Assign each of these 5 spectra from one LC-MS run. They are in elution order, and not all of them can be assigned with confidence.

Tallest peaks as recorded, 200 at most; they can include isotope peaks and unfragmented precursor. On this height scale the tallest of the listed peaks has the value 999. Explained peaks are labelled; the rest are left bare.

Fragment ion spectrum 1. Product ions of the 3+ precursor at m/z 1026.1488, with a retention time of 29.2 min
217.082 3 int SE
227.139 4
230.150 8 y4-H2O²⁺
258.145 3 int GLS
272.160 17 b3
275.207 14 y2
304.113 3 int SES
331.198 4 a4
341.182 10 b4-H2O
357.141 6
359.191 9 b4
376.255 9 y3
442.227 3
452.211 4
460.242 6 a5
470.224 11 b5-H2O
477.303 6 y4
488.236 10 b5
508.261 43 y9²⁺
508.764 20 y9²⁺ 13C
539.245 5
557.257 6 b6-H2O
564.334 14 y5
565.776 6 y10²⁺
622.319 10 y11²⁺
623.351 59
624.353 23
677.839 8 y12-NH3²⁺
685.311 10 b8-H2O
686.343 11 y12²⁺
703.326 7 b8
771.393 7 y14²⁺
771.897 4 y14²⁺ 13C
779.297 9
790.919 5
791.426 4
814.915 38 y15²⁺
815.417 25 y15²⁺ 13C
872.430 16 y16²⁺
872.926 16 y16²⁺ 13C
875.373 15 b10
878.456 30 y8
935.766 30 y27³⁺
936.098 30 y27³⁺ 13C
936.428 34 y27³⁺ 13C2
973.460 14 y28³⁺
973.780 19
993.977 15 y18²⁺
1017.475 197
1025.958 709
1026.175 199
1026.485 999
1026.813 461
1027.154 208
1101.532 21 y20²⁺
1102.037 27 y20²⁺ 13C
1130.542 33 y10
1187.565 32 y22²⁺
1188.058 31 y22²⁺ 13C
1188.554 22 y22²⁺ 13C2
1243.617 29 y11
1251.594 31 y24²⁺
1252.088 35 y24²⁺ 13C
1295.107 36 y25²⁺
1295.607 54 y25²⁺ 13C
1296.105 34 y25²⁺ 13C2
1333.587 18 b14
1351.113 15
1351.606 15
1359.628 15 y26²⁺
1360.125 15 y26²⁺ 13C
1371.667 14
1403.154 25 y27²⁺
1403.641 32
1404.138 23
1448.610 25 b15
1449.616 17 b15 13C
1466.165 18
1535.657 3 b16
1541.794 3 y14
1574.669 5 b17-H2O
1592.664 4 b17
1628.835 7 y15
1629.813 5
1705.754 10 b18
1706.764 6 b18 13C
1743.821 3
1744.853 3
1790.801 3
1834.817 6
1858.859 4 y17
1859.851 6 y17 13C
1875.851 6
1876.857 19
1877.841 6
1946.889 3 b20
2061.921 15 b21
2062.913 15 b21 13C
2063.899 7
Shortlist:
  TGLSESGAGDKSQDDSGLQLDHGQESTTKK | almost certain

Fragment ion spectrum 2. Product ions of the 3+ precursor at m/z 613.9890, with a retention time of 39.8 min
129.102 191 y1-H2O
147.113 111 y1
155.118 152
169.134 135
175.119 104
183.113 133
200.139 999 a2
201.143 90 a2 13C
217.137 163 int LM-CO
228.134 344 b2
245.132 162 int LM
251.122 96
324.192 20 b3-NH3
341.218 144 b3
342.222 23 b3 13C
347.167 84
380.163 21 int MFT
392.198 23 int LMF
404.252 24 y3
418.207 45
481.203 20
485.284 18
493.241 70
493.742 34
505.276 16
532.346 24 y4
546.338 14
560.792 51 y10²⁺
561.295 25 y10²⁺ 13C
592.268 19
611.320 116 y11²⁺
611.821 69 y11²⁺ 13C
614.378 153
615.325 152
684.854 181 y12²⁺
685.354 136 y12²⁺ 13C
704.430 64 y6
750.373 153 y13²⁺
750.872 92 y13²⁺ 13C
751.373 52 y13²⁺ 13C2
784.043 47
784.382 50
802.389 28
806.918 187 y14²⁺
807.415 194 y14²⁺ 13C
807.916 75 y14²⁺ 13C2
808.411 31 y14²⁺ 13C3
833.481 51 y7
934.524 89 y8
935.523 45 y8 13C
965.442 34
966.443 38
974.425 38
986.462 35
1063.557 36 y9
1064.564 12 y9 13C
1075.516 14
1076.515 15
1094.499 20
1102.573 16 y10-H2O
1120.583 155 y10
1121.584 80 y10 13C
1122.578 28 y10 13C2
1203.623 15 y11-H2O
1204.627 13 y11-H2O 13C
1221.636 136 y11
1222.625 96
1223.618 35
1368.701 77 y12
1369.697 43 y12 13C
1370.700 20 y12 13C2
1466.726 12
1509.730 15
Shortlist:
  NILMFTGETEATKEKK | almost certain

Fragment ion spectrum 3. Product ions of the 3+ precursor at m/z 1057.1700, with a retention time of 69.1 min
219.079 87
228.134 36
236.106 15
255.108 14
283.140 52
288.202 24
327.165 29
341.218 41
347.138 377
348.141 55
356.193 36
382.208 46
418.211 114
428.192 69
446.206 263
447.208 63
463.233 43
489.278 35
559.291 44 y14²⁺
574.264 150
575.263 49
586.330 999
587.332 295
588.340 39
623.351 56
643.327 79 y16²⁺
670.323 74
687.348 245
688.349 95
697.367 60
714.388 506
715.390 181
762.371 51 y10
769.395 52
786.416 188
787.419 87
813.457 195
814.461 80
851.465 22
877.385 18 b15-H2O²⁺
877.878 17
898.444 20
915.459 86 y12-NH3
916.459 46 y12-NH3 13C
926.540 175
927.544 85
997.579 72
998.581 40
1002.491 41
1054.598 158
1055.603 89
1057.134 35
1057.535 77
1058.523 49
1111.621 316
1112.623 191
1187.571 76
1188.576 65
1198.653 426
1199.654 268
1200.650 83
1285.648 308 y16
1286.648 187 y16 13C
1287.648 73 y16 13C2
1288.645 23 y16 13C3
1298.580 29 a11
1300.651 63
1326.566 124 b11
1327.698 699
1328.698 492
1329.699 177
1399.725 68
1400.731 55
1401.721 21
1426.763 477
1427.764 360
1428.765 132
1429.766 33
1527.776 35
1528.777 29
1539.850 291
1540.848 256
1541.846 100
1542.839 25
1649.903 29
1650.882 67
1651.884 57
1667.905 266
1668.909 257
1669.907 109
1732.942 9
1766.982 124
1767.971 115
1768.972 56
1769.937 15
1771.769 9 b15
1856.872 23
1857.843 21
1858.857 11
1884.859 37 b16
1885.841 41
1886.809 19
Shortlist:
  QNREQESGFSYPNFSIPAANGLSSGVGGGGGK | about even

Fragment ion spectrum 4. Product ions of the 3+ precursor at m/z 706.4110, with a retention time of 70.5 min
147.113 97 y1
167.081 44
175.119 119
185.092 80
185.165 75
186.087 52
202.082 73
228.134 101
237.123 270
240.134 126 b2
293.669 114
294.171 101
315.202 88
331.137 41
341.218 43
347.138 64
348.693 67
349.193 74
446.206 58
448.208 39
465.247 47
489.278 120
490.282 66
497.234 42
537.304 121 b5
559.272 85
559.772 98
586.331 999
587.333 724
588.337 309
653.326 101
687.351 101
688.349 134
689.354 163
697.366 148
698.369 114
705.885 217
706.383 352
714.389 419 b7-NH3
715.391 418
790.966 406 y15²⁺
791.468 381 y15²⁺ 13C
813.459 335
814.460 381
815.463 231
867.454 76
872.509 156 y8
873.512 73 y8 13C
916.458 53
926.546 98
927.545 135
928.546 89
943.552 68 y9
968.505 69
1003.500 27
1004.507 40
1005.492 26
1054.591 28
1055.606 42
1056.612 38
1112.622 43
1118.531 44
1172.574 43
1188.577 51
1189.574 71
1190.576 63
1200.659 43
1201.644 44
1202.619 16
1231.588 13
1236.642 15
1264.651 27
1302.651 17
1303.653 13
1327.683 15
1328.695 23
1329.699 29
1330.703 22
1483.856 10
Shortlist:
  [-17.0265]-QKPSIPPTLTKAPSLTDLVK | highly likely

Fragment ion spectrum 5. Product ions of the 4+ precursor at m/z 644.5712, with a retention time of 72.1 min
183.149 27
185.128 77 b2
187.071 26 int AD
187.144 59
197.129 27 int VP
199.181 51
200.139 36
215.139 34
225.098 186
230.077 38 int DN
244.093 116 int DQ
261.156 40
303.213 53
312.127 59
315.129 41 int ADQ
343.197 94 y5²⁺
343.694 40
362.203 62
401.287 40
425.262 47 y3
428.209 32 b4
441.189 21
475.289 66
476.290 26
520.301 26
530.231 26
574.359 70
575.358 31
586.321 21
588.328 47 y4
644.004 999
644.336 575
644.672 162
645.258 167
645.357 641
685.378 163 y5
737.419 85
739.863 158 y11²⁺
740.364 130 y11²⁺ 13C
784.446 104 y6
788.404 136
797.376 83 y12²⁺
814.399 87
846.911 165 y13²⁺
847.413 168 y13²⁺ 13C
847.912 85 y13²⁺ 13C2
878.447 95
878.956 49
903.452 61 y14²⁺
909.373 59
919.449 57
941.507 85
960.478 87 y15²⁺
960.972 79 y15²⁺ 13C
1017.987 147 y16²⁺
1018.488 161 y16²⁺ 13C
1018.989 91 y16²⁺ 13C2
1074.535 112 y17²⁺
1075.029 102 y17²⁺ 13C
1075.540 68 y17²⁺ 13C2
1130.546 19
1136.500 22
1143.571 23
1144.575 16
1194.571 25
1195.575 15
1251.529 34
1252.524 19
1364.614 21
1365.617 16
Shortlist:
  IADQLDNIVDMREYDVPYHIR | almost certain

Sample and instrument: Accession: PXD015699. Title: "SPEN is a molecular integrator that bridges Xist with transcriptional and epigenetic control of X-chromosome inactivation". The sample was taken from Mus musculus. The proteins had been digested by trypsin. Mass spectrometer Q Exactive HF-X, fragmentation HCD.